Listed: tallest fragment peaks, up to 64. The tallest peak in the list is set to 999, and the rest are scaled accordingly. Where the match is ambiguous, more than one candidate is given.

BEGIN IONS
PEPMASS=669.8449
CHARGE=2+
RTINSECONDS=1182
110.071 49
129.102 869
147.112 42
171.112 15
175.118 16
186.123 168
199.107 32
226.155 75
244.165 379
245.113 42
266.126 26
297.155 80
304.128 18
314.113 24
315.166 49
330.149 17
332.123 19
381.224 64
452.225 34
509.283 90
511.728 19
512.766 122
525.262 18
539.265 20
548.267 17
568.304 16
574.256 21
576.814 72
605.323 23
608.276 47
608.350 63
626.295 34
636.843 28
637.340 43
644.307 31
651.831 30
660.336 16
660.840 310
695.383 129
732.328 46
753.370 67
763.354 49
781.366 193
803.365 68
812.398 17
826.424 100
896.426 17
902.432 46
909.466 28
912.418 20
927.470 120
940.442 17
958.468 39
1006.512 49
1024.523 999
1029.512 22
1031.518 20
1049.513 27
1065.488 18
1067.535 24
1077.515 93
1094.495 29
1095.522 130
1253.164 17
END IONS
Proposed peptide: EGKPTMSVGAHPK (prob. 99%)
Modifications: none; Formula: C57H95N17O18S; Calculated mass: 1337.6762 Da; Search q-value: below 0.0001; Protein match: Thioredoxin (trxA, A0A2G8I7N2); Observed mass: 1337.675 Da; Order not shown by the fragments: G9-A10
Assigned peaks:
- 110.07: immonium H
- 129.10: y_1-H2O
- 147.11: y_1
- 171.11: int(PT-CO)
- 186.12: int(GK)
- 199.11: int(PT)
- 226.16: y_2-H2O
- 244.17: y_2
- 266.13: int(GAH)
- 297.16: b_3-H2O
- 315.17: b_3
- 330.15: int(PTM)
- 381.22: y_3
- 509.28: y_5
- 512.77: y_10^2+
- 539.27: b_11-H2O^2+
- 548.27: b_11^2+
- 568.30: y_11-NH3^2+
- 576.81: y_11^2+
- 605.32: y_12^2+
- 608.35: y_6
- 626.30: b_6-H2O
- 644.31: b_6
- 660.84: p-H2O^2+
- 695.38: y_7
- 812.40: b_8-H2O
- 826.42: y_8
- 909.47: y_9-H2O
- 927.47: y_9
- 958.47: b_10
- 1006.51: y_10-H2O
- 1024.52: y_10
- 1067.54: a_11
- 1077.52: b_11-H2O
- 1095.52: b_11

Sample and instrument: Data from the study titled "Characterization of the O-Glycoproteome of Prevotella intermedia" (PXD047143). Derived from Prevotella intermedia ATCC 25611 = DSM 20706. Experimental condition: strain: ATCC 25611. The protease used was trypsin. Spectra from Orbitrap Fusion Lumos.